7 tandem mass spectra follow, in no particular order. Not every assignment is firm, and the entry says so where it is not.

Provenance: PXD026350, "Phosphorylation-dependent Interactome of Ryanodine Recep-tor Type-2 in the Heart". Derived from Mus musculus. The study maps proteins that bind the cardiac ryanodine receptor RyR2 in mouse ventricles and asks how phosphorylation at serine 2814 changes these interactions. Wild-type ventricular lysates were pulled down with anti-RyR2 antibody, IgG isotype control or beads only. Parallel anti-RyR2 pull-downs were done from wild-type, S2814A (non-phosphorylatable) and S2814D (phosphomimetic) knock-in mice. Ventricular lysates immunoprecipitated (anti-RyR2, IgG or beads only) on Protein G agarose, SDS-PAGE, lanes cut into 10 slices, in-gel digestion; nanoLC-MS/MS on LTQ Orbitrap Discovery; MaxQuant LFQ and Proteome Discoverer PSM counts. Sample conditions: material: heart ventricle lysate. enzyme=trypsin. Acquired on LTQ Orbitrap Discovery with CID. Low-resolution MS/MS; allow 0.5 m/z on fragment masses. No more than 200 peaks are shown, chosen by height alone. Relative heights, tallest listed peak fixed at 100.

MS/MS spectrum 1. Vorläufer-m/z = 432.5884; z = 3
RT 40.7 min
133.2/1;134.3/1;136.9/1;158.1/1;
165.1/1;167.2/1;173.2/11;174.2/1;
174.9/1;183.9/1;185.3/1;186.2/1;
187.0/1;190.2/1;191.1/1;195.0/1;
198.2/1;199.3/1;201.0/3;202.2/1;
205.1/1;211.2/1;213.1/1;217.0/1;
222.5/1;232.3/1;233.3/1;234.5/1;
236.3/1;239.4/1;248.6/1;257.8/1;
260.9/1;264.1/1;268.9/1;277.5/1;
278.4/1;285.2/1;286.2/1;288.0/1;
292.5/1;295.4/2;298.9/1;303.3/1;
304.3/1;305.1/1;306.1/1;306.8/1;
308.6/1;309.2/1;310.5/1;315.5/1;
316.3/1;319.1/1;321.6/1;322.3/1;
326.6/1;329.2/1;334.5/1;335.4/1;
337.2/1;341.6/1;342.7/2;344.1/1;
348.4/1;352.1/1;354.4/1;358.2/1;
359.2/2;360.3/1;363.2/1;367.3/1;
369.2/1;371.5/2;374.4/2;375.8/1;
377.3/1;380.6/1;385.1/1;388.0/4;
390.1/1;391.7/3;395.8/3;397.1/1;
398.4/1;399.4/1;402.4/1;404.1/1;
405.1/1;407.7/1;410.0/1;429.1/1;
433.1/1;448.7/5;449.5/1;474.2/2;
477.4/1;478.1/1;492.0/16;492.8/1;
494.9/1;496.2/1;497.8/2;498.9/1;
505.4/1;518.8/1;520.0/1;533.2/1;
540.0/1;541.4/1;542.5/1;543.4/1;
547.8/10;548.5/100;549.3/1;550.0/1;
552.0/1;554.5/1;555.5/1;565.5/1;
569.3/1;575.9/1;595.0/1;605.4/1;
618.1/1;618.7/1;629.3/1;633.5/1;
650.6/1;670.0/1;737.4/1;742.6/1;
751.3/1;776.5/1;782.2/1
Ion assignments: 391.7 [y6(2+)]; 448.7 [y7(2+) +L]; 492.0 [y8(2+) +S]; 548.5 [y9(2+) +I]; 201.0 [b2 +SI]; 173.2 [a2]
Proposed sequence: SIISLLDKH(cam)GR
ID confidence: uncertain, 55%
Not ruled out: SIISLLDK(cam)HGR, outside chance, 15%; something unlisted, outside chance, 30%
Positional isomers that this scan does not fully resolve.
Observed mass: 1294.743 Da

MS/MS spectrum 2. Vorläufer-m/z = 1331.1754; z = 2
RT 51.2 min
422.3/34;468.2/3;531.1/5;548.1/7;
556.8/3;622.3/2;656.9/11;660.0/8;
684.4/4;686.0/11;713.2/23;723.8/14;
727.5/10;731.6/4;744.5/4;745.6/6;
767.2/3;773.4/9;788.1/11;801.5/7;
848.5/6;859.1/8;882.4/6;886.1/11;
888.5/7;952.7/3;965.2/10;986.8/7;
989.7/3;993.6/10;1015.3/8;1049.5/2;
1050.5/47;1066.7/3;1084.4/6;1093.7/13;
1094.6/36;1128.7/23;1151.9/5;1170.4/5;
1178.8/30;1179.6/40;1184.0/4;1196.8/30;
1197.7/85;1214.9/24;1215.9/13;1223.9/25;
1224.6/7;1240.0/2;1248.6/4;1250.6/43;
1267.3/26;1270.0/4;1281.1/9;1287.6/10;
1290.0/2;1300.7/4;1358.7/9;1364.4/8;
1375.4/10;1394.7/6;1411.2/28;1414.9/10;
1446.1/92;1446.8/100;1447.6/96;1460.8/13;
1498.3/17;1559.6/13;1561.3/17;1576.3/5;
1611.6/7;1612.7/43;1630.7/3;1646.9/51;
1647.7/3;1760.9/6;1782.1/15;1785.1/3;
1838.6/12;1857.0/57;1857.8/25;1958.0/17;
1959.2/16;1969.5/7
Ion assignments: 422.3 [y3 +SC(cam)R]; 622.3 [y5 +SI]; 993.6 [y8 +D(cam)QA]; 1050.5 [y9 +G]; 1250.6 [y11 +SL]; 1446.8 [y13 +PV]; 723.8 [y13(2+)]; 1559.6 [y14 +L]; 1646.9 [y15 +S]; 1857.0 [y17 +PL]; 1958.0 [y18 +T]; 1015.3 [b9]; 1197.7 [b11-18]; 1394.7 [b13-17]; 1857.8 [y17 isotope]; 1959.2 [y18 isotope]
Proposed sequence: DVLM(ox)TQTPLSLPVSLGD(cam)QASISC(cam)R
ID confidence: favoured, 70%
Not ruled out: something unlisted, outside chance, 30%
Observed mass: 2660.336 Da

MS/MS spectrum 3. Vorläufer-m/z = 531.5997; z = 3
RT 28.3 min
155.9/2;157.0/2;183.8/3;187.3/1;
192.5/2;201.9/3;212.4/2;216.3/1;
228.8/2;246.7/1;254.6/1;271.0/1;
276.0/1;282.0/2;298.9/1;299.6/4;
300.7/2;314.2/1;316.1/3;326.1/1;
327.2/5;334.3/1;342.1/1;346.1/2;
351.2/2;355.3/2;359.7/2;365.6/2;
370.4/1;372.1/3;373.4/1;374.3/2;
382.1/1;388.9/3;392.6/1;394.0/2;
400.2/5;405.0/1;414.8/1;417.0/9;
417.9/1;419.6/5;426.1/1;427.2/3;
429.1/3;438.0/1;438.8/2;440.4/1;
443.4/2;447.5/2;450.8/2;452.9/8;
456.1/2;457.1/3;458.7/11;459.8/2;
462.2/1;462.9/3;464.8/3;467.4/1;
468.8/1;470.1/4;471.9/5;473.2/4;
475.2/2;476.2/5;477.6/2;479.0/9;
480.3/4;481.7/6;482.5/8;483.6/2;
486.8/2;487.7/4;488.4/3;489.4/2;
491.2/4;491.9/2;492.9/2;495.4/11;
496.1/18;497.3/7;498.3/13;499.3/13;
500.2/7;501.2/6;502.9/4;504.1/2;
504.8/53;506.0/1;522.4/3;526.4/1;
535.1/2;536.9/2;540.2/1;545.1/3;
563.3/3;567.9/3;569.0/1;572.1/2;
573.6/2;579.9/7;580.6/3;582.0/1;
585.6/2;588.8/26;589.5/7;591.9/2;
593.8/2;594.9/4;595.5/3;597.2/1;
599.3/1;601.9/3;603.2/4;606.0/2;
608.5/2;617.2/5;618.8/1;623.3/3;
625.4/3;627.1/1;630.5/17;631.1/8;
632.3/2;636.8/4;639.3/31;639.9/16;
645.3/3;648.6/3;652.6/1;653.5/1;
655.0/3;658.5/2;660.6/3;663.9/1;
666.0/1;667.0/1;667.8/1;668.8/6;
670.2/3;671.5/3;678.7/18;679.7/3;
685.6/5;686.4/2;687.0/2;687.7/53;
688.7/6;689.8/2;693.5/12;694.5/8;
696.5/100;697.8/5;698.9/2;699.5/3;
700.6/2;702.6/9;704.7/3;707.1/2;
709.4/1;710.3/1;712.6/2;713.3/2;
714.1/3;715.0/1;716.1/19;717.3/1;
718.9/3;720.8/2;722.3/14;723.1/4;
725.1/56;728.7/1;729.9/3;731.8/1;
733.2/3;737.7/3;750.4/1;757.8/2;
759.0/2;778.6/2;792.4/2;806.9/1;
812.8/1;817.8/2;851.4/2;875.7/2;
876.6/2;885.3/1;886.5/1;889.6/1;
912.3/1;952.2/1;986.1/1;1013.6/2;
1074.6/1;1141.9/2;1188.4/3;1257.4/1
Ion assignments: 588.8 [y9(2+)]; 639.3 [y10(2+) +T]; 696.5 [y11(2+) +N]; 725.1 [y12(2+) +G]; 316.1 [b3 +(cam)-SGN]; 498.3 [y8-18(2+)]; 630.5 [y10-18(2+)]; 716.1 [y12-18(2+)]; 417.0 [y7-18(2+) or b4]; 631.1 [b10(2+) or y10-17(2+)]
Proposed sequence: (cam)-SGNTYYNEKFKGK
ID confidence: uncertain, 45%
Not ruled out: something unlisted, uncertain, 55%
Observed mass: 1591.777 Da

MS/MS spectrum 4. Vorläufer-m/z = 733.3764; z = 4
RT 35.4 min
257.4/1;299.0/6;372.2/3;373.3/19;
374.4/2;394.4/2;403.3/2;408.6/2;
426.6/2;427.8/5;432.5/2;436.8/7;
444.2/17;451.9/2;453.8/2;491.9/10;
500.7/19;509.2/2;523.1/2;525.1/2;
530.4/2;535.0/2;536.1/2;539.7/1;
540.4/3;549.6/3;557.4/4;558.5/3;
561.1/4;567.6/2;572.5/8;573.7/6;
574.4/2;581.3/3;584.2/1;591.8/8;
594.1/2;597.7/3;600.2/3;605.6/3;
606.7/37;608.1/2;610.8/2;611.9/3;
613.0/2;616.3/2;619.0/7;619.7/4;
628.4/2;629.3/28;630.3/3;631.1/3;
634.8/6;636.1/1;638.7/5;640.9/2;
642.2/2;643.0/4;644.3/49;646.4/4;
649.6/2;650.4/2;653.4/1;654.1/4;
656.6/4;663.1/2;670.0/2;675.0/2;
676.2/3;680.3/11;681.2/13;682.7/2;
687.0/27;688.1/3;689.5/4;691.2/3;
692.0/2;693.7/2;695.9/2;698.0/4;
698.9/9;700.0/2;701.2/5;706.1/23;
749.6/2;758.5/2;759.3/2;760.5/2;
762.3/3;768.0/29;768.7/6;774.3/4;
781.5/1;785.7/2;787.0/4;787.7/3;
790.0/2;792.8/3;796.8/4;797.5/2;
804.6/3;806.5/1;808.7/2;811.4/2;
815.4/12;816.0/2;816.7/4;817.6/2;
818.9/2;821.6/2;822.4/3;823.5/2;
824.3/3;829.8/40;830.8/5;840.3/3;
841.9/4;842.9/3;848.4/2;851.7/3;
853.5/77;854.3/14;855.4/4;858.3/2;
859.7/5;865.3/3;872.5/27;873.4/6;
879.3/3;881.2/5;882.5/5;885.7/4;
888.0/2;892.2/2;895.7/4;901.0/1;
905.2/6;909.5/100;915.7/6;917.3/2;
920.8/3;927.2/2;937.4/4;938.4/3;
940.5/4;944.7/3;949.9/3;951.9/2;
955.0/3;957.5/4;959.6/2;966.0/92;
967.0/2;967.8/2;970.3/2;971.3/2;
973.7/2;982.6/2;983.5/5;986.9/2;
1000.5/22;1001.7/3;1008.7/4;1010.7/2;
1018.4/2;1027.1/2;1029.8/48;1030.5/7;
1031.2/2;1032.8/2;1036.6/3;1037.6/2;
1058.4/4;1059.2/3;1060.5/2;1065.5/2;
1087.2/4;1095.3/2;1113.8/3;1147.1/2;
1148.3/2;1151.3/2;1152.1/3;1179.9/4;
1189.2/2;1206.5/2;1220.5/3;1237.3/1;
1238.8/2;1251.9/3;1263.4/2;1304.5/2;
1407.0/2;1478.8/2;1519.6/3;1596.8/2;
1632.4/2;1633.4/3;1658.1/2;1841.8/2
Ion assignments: 373.3 [y3 +PTR]; 444.2 [y4 +A]; 629.3 [y6 +GQ]; 758.5 [y7 +E]; 815.4 [y8 +G]; 872.5 [y9 +G]; 1000.5 [y10 +Q]; 500.7 [y10(2+)]; 909.5 [b16(2+)]; 606.7 [b16(3+)]; 966.0 [b17(2+) +I]; 644.3 [b17(3+)]; 1029.8 [b18(2+) +Q]; 687.0 [b18(3+)]; 706.1 [b19(3+) +G]; 829.8 [b23(3+)]; 853.5 [b24(3+) +A]; 983.5 [y10-17]; 491.9 [y10-18(2+)]; 681.2 [b18-18(3+)]; 374.4 [y3 isotope]; 630.3 [y6 isotope]; 873.4 [y9 isotope]; 1001.7 [y10 isotope]
Proposed sequence: (cam)-AGIPKEEVKEVYM(ox)GNVIQGGEGQAPTR
ID confidence: uncertain, 60%
Not ruled out: something unlisted, uncertain, 40%
Observed mass: 2929.476 Da

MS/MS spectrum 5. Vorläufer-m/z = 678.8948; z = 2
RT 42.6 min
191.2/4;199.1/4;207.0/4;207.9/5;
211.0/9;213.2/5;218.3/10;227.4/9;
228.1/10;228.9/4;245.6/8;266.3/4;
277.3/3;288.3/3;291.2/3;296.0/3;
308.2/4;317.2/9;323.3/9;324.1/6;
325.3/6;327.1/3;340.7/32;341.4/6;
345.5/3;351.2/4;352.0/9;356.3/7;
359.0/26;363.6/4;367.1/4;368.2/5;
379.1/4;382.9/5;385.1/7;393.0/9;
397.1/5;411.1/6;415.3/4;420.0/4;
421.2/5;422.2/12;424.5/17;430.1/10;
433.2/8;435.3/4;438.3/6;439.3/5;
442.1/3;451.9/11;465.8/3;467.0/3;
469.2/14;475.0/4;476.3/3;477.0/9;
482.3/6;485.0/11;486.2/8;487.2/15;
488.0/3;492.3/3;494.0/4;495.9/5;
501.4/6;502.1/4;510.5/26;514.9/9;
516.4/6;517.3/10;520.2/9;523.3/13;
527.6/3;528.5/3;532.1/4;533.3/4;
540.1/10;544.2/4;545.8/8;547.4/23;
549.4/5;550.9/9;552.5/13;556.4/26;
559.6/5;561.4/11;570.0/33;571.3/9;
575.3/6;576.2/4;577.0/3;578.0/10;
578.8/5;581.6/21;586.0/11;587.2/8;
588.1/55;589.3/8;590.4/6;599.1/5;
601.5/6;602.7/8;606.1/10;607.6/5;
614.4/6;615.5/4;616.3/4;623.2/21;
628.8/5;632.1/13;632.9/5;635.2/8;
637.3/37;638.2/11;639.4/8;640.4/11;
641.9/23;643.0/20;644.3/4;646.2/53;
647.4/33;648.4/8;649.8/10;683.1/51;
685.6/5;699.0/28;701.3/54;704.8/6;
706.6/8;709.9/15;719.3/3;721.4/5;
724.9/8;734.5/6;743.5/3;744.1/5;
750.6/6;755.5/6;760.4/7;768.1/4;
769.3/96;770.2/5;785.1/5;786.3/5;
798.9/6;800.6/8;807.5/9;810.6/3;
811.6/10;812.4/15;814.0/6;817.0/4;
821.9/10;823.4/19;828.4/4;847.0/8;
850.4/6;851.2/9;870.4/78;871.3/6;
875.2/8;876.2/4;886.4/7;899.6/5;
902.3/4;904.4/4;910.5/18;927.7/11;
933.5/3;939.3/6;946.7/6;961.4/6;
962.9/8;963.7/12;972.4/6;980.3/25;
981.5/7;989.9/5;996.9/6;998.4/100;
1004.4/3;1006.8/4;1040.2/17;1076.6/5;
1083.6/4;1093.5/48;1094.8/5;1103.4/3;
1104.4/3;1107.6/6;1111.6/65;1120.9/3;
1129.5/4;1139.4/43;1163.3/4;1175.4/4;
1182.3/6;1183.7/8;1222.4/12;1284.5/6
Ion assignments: 317.2 [y3 +VAK]; 430.1 [y4 +I]; 769.3 [y7 +LPE]; 870.4 [y8 +T]; 998.4 [y9 +Q]; 1111.6 [y10 +L]; 556.4 [y10(2+)]; 359.0 [b3 +(cam)-STL]; 487.2 [b4 +Q]; 588.1 [b5 +T]; 701.3 [b6 +L]; 1139.4 [b10]; 683.1 [b6-18]; 488.0 [b4 isotope]; 770.2 [y7 isotope]; 871.3 [y8 isotope]
Proposed sequence: (cam)-STLQTLPEIVAK
ID confidence: favoured, 65%
Not ruled out: something unlisted, outside chance, 35%
Observed mass: 1355.775 Da

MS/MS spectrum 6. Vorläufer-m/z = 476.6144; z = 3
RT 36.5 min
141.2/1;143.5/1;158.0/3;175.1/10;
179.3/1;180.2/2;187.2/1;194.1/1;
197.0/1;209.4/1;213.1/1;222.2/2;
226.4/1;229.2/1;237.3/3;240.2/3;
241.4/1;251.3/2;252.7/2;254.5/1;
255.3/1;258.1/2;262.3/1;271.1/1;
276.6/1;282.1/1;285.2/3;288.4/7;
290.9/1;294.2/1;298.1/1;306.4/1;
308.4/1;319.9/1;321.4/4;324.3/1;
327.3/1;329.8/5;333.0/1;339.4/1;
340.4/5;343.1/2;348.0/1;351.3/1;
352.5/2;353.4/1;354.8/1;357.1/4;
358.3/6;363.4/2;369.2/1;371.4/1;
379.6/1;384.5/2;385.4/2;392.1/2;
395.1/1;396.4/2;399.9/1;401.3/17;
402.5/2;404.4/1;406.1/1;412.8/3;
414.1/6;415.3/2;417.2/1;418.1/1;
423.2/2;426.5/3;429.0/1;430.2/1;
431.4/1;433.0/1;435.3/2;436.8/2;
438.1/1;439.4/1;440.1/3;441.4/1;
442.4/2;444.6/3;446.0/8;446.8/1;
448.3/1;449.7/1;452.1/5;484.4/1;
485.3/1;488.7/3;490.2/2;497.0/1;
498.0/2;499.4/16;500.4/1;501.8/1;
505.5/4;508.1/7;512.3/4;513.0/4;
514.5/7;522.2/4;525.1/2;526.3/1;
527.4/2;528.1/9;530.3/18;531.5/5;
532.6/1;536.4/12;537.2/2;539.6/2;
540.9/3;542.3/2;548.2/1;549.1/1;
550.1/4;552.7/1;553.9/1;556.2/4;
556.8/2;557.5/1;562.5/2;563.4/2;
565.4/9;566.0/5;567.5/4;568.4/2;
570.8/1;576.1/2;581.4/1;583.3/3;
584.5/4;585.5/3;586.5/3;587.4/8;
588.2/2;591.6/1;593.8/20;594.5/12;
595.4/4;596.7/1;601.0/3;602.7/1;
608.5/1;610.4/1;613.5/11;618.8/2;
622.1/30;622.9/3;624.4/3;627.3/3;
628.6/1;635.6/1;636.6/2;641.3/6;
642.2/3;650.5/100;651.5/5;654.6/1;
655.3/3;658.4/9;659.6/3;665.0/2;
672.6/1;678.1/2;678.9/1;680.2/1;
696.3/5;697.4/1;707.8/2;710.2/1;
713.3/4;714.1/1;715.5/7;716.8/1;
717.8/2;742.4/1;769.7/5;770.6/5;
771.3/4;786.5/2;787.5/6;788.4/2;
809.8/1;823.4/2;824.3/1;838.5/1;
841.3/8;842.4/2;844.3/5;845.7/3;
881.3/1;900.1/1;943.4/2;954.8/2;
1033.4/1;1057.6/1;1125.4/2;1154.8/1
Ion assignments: 175.1 [y1 +R]; 401.3 [y3 +LL]; 530.3 [y4 +E]; 658.4 [y5 +K]; 329.8 [y5(2+)]; 787.5 [y6 +E]; 565.4 [y9(2+) +DQV]; 622.1 [y10(2+) +L]; 542.3 [b4]; 641.3 [b5 +V]; 512.3 [y4-18]; 531.5 [y4 isotope]; 642.2 [b5 isotope]; 659.6 [y5 isotope]; 788.4 [y6 isotope]
Proposed sequence: (cam)-KLDQVEKELLR
ID confidence: uncertain, 50%
Not ruled out: KLD(cam)QVEKELLR, outside chance, 15%; something unlisted, outside chance, 35%
Positional isomers that this scan does not fully resolve.
Observed mass: 1426.821 Da

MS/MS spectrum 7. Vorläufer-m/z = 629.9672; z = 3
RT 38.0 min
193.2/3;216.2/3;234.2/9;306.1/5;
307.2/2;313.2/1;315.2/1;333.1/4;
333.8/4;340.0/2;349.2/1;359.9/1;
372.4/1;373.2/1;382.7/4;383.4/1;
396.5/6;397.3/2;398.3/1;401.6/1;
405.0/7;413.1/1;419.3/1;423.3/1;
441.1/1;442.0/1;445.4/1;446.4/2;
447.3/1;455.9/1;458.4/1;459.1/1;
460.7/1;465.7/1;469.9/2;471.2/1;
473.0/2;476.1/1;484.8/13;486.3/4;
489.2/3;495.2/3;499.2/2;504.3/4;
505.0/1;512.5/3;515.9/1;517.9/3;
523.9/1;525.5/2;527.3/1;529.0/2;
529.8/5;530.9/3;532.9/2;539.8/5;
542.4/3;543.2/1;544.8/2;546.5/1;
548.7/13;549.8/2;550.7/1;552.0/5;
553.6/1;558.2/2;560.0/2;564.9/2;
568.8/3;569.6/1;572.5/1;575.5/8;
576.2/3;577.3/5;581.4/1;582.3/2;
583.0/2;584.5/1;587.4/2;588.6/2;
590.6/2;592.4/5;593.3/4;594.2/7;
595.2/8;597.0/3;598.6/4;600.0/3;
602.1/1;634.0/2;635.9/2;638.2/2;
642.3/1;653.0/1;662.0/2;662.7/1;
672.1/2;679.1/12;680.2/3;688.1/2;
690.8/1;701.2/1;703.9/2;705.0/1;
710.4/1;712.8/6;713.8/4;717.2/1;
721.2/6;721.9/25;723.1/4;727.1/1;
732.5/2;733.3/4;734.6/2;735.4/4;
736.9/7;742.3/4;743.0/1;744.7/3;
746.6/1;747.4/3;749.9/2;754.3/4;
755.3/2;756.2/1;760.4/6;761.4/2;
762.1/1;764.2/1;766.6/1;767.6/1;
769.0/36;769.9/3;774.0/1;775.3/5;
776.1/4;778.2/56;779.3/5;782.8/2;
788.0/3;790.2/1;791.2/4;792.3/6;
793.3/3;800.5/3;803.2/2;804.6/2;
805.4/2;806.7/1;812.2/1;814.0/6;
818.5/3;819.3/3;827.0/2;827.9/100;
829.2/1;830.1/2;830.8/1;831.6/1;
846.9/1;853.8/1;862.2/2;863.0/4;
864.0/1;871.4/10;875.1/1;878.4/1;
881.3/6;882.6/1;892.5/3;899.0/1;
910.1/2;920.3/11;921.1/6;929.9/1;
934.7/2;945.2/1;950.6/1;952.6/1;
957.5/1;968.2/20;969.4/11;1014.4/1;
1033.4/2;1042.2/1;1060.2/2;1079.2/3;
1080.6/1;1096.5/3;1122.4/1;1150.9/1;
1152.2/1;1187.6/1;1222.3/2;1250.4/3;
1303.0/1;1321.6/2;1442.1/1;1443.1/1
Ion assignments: 234.2 [y2 +SK]; 333.1 [y3 +V]; 721.2 [y6 +QM(ox)L]; 881.3 [y7 +C(cam)]; 968.2 [y8 +S]; 484.8 [y8(2+)]; 548.7 [y9(2+) +Q]; 742.3 [y13(2+)]; 405.0 [b3 +(cam)-YLA]; 679.1 [b6 +GC(cam)G]; 792.3 [b7 +L]; 920.3 [b8 +Q]; 721.9 [b12(2+)]; 827.9 [b14(2+) +LV]; 871.4 [b15(2+) +S]; 306.1 [a2]; 769.0 [y14-18(2+) or b13-18(2+)]; 778.2 [b13(2+) or y14(2+)]; 680.2 [b6 isotope]; 793.3 [b7 isotope]; 921.1 [b8 isotope]; 969.4 [y8 isotope]
Proposed sequence: (cam)-YLAGC(cam)GLQSC(cam)QM(ox)LVSK
ID confidence: favoured, 65%
Not ruled out: something unlisted, outside chance, 35%
Observed mass: 1886.880 Da